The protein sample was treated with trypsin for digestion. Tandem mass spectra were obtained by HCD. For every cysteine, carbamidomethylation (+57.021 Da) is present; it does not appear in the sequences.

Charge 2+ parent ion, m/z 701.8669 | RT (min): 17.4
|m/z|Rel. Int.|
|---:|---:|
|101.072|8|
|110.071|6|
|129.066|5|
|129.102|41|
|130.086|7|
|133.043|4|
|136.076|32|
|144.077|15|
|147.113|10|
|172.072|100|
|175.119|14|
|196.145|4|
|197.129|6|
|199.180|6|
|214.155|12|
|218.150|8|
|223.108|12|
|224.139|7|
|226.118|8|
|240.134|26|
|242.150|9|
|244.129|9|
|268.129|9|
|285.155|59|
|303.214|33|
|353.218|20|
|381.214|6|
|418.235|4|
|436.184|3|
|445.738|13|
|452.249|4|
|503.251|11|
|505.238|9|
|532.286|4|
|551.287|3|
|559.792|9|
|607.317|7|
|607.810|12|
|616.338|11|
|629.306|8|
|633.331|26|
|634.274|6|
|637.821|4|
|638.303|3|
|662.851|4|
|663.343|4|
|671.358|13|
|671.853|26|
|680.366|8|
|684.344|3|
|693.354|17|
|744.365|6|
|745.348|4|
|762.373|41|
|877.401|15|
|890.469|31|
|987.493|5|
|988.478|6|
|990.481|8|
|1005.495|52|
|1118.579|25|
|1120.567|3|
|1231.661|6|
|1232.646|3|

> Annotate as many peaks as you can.
101.072  immonium Q
129.102  y1-H2O
130.086  y1-NH3
144.077  a1
147.113  y1
172.072  b1
244.129  internal DK
268.129  b2-NH3
285.155  b2
303.214  y2
381.214  b3-NH3
445.738  y7^2
503.251  y8^2
532.286  y4
559.792  y9^2
616.338  y10^2
633.331  y5
693.354  precursor-NH3^2
744.365  y6-H2O
745.348  y6-NH3
762.373  y6
890.469  y7
987.493  y8-H2O
1005.495  y8
1118.579  y9
1231.661  y10

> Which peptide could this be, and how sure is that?
1) (+43.01)-QLIDKETNDRK [firm]

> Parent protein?
Desmoplakin (DSP, P15924), residues 1488 to 1498.

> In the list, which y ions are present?
y1, y2, y4, y5, y6, y7, y8, y9 and y10.

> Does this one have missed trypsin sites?
Yes; the enzyme missed 2, after K5 and R10.

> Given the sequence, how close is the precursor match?
With a calculated m/z of 701.8679, the error comes to -1.4 ppm.